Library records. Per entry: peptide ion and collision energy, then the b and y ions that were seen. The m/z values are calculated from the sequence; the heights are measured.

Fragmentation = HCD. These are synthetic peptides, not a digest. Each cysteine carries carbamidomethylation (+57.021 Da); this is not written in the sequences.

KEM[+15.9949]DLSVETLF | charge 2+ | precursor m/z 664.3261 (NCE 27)
166.086 46 y(1)
279.170 47 y(2)
317.149 1 b(5)²⁺
360.665 2 b(6)²⁺
380.218 6 y(3)
405.180 4 b(3)
410.199 5 b(7)²⁺
474.721 28 b(8)²⁺
509.261 4 y(4)
520.207 6 b(4)
525.245 54 b(9)²⁺
581.787 3 b(10)²⁺
608.329 1 y(5)
633.291 26 b(5)
695.361 1 y(6)
720.323 32 b(6)
819.392 59 b(7)
948.434 59 b(8)
1049.482 100 b(9)
1162.566 20 b(10)

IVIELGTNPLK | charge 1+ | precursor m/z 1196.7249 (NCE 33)
147.113 17 y(1)
213.160 50 b(2)
260.197 8 y(2)
326.244 35 b(3)
357.250 100 y(3)
455.286 99 b(4)
471.293 66 y(4)
568.370 26 b(5)
572.340 29 y(5)
625.392 15 b(6)
629.362 69 y(6)
726.440 13 b(7)
742.446 55 y(7)
840.483 13 b(8)
871.488 35 y(8)
984.572 22 y(9)

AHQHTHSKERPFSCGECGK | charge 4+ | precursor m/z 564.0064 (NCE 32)
147.113 26 y(1)
204.134 20 y(2)
209.103 100 b(2)
337.162 14 b(3)
364.165 29 y(3)
560.252 43 y(14)³⁺
630.620 14 b(16)³⁺
639.621 23 y(16)³⁺
663.782 18 y(11)²⁺
682.307 26 y(17)³⁺
727.829 25 y(12)²⁺
771.345 61 y(13)²⁺
839.875 41 y(14)²⁺
890.399 22 y(15)²⁺

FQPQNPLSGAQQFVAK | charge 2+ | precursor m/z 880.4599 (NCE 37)
147.113 34 y(1)
218.150 61 y(2)
276.134 69 b(2)
317.218 28 y(3)
373.187 5 b(3)
464.287 33 y(4)
573.319 13 y(11)²⁺
592.345 26 y(5)
720.404 15 y(6)
791.441 13 y(7)
848.462 51 y(8)
935.495 70 y(9)
1048.579 19 y(10)
1145.631 100 y(11)
1259.674 30 y(12)
1484.786 13 y(14)

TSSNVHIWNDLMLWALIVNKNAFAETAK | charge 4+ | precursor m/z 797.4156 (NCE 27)
147.113 5 y(1)
189.087 27 b(2)
218.150 4 y(2)
313.648 2 b(6)²⁺
319.198 6 y(3)
333.676 2 y(6)²⁺
369.195 1 y(7)²⁺
370.190 2 b(7)²⁺
390.162 1 b(4)
448.240 4 y(4)
463.230 2 b(8)²⁺
489.230 4 b(5)
490.264 2 y(9)²⁺
519.277 9 y(5)
520.251 8 b(9)²⁺
547.285 7 y(10)²⁺
559.310 6 y(15)³⁺
577.765 42 b(10)²⁺
596.820 16 y(11)²⁺
597.005 5 y(16)³⁺
626.289 12 b(6)
634.307 33 b(11)²⁺
640.685 2 y(17)³⁺
653.362 28 y(12)²⁺
666.346 13 y(6)
699.827 19 b(12)²⁺
709.904 45 y(13)²⁺
737.383 9 y(7)
739.373 12 b(7)
745.422 69 y(14)²⁺
756.369 11 b(13)²⁺
779.412 4 b(20)³⁺
817.427 1 b(21)³⁺
838.462 100 y(15)²⁺
841.106 2 b(22)³⁺
849.409 6 b(14)²⁺
851.426 11 y(8)
884.927 7 b(15)²⁺
895.004 63 y(16)²⁺
900.144 3 y(23)³⁺
925.453 5 b(8)
941.469 2 b(16)²⁺
960.524 46 y(17)²⁺
971.181 1 y(25)³⁺
979.521 3 y(9)
1000.192 18 y(26)³⁺
1017.066 4 y(18)²⁺
1029.202 6 y(27)³⁺
1039.496 2 b(9)
1074.580 5 y(19)²⁺
1093.564 7 y(10)
1131.601 4 y(20)²⁺
1154.522 16 b(10)
1192.632 7 y(11)
1224.641 4 y(21)²⁺
1225.636 5 b(21)²⁺
1267.607 12 b(11)
1281.183 2 y(22)²⁺
1305.716 3 y(12)
1398.647 9 b(12)
1418.800 1 y(13)
1511.731 4 b(13)

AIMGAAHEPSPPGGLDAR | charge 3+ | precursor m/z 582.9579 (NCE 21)
175.119 1 y(1)
185.128 22 b(2)
246.156 7 y(2)
316.169 3 b(3)
343.185 1 y(7)²⁺
373.190 1 b(4)
391.711 100 y(8)²⁺
435.227 1 y(9)²⁺
444.228 2 b(5)
483.229 4 b(10)²⁺
531.289 1 y(5)
531.755 7 b(11)²⁺
580.282 1 b(12)²⁺
588.310 4 y(6)
608.793 1 b(13)²⁺
616.805 2 y(12)²⁺
652.323 5 y(13)²⁺
652.324 5 b(7)
685.363 28 y(7)
687.842 4 y(14)²⁺
716.352 35 y(15)²⁺
751.359 1 b(16)²⁺
781.366 8 b(8)
781.873 90 y(16)²⁺
869.448 1 y(9)
965.451 38 b(10)

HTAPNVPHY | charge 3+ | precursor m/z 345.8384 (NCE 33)
182.081 54 y(1)
239.114 96 b(2)
310.151 98 b(3)
319.140 100 y(2)
416.193 68 y(3)
521.247 36 b(5)

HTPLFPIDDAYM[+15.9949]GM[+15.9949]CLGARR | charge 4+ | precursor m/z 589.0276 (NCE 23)
175.119 1 y(1)
239.114 8 b(2)
298.663 1 b(5)²⁺
347.190 34 b(6)²⁺
403.732 2 b(7)²⁺
416.188 5 y(10)³⁺
440.218 2 y(7)²⁺
449.251 27 b(4)
468.729 5 y(8)²⁺
516.552 1 y(13)³⁺
518.759 1 b(9)²⁺
542.246 10 y(9)²⁺
554.277 1 b(10)²⁺
586.597 93 y(15)³⁺
596.319 78 b(5)
623.778 17 y(10)²⁺
635.620 3 y(16)³⁺
659.297 10 y(11)²⁺
716.810 18 y(12)²⁺
774.324 100 y(13)²⁺
806.456 2 b(7)
830.866 14 y(14)²⁺
879.392 29 y(15)²⁺
1036.510 1 b(9)

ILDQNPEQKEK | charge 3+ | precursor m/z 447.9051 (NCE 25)
147.113 3 y(1)
227.175 11 b(2)
266.658 1 y(4)²⁺
276.155 2 y(2)
342.202 1 b(3)
379.706 6 y(6)²⁺
404.250 2 y(3)
436.727 3 y(7)²⁺
470.261 1 b(4)
500.757 11 y(8)²⁺
532.309 4 y(4)
558.270 100 y(9)²⁺
584.304 2 b(5)
598.301 1 b(10)²⁺
614.812 91 y(10)²⁺
661.352 1 y(5)
681.357 1 b(6)
758.404 13 y(6)
810.399 1 b(7)
872.447 5 y(7)
1000.506 1 y(8)
1115.533 1 y(9)

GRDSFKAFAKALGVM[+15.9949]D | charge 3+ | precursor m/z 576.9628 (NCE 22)
134.045 20 y(1)
281.080 62 y(2)
346.180 10 b(6)²⁺
380.149 5 y(3)
381.698 35 b(7)²⁺
437.170 11 y(4)
455.233 19 b(8)²⁺
484.250 4 y(9)²⁺
490.751 11 b(9)²⁺
519.768 9 y(10)²⁺
554.799 15 b(10)²⁺
563.257 17 b(5)
590.317 11 b(11)²⁺
621.291 5 y(6)
646.859 48 b(12)²⁺
691.352 19 b(6)
724.904 100 b(14)²⁺
749.386 13 y(7)
762.389 5 b(7)
798.422 10 b(15)²⁺
820.423 15 y(8)
836.430 5 y(15)²⁺
967.492 12 y(9)
1038.529 11 y(10)

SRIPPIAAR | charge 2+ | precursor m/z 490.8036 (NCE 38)
175.119 48 y(1)
227.642 12 b(4)²⁺
244.140 39 b(2)
246.156 3 y(2)
264.169 8 y(5)²⁺
276.169 10 b(5)²⁺
312.695 33 y(6)²⁺
317.193 4 y(3)
332.711 1 b(6)²⁺
357.224 22 b(3)
368.229 3 b(7)²⁺
430.277 3 y(4)
447.288 3 y(8)²⁺
454.277 3 b(4)
527.330 28 y(5)
551.330 1 b(5)
624.383 100 y(6)
664.414 15 b(6)
735.451 16 b(7)
737.467 35 y(7)
806.488 8 b(8)

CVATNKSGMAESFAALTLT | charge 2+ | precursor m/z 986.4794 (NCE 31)
233.150 20 y(2)
260.106 59 b(2)
331.143 40 b(3)
334.197 9 y(3)
432.191 18 b(4)
447.281 6 y(4)
546.234 10 b(5)
575.255 22 b(11)²⁺
618.771 55 b(12)²⁺
674.329 17 b(6)
692.305 30 b(13)²⁺
727.824 100 b(14)²⁺
761.361 20 b(7)
763.342 46 b(15)²⁺
818.383 4 b(8)
870.408 18 b(17)²⁺
949.423 15 b(9)
1020.460 15 b(10)
1149.503 24 b(11)
1236.535 17 b(12)
1383.603 5 b(13)
1454.640 10 b(14)

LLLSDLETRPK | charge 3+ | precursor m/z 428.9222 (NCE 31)
147.113 13 y(1)
227.175 59 b(2)
244.166 24 y(2)
340.259 3 b(3)
372.224 16 y(6)²⁺
400.267 8 y(3)
429.738 22 y(7)²⁺
473.254 73 y(8)²⁺
501.314 62 y(4)
521.301 10 b(9)²⁺
529.796 100 y(9)²⁺
542.318 5 b(5)
586.338 26 y(10)²⁺
630.357 67 y(5)
743.441 42 y(6)
858.468 47 y(7)
945.500 75 y(8)
1058.584 3 y(9)

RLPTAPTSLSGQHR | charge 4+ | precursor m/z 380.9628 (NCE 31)
156.593 2 y(2)²⁺
175.119 24 y(1)
249.133 2 y(4)²⁺
270.192 51 b(2)
292.649 12 y(5)²⁺
312.178 14 y(2)
328.174 25 y(9)³⁺
349.191 10 y(6)²⁺
392.707 18 y(7)²⁺
440.236 8 y(3)
443.230 19 y(8)²⁺
468.293 67 b(4)
491.757 18 y(9)²⁺
497.258 38 y(4)
539.330 47 b(5)
584.290 100 y(5)
697.374 28 y(6)
784.406 47 y(7)
885.454 32 y(8)